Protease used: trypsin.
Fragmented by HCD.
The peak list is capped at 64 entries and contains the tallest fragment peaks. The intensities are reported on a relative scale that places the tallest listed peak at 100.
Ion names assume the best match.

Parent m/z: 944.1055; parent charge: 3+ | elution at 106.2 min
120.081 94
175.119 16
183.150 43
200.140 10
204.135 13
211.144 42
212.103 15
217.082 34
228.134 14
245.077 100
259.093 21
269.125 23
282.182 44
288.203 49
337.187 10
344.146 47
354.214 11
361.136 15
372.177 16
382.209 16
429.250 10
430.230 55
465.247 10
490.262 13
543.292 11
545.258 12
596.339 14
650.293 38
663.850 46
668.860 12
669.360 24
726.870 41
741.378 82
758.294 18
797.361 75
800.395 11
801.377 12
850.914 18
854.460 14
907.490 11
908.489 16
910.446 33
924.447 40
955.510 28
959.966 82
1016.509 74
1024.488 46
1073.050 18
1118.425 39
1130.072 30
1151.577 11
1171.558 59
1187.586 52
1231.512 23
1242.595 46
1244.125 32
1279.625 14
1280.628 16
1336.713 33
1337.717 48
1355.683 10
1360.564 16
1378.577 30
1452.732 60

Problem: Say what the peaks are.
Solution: 120.081 = immonium F, 175.119 = y1, 217.082 = b2, 282.182 = int(PLA), 288.203 = y2, 361.136 = b4, 429.250 = int(FPLA), 490.262 = y4, 543.292 = int(PLAFN), 650.293 = y5, 726.870 = y12²⁺, 797.361 = y6, 910.446 = y7, 1024.488 = y8, 1118.425 = b11, 1171.558 = y9, 1231.512 = b12, 1242.595 = y10, 1355.683 = y11, 1360.564 = b13-H2O, 1378.577 = b13, 1452.732 = y12

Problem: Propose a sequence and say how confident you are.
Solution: SEGSPSENSQDLFPLAFNLFC(cam)SDLR
Match probability: 99%

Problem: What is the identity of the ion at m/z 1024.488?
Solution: m/z: 1024.488 | Ion: y8 | Description: the last 8 residues (NLFCSDLR), charge 1+